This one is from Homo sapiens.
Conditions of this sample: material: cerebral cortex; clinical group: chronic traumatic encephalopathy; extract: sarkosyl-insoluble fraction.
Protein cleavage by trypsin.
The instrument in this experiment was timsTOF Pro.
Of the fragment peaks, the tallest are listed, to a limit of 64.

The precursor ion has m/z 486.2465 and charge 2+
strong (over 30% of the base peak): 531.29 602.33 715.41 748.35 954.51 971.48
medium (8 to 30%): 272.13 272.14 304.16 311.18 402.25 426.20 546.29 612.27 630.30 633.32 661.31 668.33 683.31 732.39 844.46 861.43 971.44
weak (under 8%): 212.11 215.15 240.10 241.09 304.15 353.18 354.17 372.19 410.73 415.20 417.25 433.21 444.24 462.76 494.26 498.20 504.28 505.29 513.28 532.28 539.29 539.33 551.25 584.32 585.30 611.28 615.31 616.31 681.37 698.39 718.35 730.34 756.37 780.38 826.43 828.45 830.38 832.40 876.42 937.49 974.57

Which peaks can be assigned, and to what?
parent = 971.48, y2 = 304.16, y4 = 546.29, b4 = 426.20, y6 = 732.39, b6 = 668.33, y5 = 633.32, a3 = 311.18, b2 = 240.10, y3 = 417.25, y5-H2O = 615.31

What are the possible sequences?
[Gln->pyro-Glu]-QQVSELER
Conf.: high